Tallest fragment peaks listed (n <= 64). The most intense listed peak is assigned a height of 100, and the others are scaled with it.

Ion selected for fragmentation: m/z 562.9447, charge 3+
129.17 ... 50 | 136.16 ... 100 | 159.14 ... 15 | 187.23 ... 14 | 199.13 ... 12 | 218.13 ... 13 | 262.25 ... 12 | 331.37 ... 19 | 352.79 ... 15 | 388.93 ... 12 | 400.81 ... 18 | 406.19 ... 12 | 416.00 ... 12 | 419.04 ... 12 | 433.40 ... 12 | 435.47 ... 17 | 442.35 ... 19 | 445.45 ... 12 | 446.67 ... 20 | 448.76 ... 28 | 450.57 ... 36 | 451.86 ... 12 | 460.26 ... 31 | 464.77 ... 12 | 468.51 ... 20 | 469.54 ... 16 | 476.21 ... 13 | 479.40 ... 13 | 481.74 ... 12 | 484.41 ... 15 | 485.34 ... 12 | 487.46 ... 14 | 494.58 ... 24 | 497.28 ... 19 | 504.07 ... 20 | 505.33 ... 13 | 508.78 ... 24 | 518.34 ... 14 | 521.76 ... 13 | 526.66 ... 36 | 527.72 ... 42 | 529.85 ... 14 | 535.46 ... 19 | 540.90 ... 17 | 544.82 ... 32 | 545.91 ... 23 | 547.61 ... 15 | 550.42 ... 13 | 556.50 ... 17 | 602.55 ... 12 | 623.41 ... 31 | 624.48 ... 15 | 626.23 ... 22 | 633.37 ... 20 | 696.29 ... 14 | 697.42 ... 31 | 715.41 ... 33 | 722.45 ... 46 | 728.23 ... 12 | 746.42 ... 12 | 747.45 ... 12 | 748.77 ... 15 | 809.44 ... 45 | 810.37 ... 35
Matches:
1. EGKAEEAYSVYELAK (confidence 99%)
Modified residues: none
Chemical formula: C75H115N17O27
Calculated monoisotopic mass: 1685.8148 Da
Backbone bonds with an ion: 7 of 14
Observed mass: 1685.812 Da
Annotation: y1-18 at 129.17, Y immonium at 136.16, a2 at 159.14, y2 at 218.13, y3 at 331.37, y4-18 at 442.35, y4 at 460.26, b5-18 at 497.28, y5 at 623.41, y5 13C at 624.48, b7 at 715.41, y6 at 722.45, y7 at 809.44

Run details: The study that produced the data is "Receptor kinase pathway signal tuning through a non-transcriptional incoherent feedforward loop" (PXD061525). Organism(s): Arabidopsis thaliana. Conditions of this sample: treatment: CLE45 peptide; material: seedlings; dose: 20 nM; time: 2 h treatment; extract: anti-GFP immunoprecipitate, MAKR5 gel band 60-100 kDa. Protease: trypsin. The instrument in this experiment was Orbitrap Fusion. Expect fragment mass errors of up to 0.5 m/z.